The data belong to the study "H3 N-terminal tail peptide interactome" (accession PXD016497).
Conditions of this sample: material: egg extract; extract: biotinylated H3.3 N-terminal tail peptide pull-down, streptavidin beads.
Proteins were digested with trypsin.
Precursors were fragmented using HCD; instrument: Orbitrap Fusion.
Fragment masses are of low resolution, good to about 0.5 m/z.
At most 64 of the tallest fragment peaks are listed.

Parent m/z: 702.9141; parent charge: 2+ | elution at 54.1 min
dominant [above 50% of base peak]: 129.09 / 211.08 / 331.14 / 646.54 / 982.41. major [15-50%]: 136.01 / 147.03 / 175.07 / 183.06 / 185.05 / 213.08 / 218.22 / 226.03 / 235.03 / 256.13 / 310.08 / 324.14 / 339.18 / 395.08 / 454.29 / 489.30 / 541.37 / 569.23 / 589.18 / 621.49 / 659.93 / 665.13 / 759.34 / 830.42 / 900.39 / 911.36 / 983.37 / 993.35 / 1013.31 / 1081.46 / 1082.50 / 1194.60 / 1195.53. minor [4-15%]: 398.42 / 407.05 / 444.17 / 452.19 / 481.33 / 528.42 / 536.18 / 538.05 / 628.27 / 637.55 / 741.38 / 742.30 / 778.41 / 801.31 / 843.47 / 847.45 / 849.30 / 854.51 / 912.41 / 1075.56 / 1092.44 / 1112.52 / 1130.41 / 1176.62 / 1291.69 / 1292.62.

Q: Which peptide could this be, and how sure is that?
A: IPLVADVQHTIAK, secure

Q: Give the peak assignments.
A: {"y12(2+)": 646.54, "y3": 331.14, "b2": 211.08, "y1-18": 129.09, "y9": 982.41, "a2": 183.06, "y10": 1081.46, "y1": 147.03, "y9 M+1": 983.37, "y10 M+1": 1082.50, "b3": 324.14, "y11": 1194.60, "y11 M+1": 1195.53, "y10(2+)": 541.37, "y8": 911.36, "y5": 569.23, "y8 M+1": 912.41, "y12": 1291.69, "y7-18": 778.41, "y12 M+1": 1292.62, "y11-18": 1176.62}

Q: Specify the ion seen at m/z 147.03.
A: m/z 147.03 is identified as y1, representing the last residue (K), charge 1+.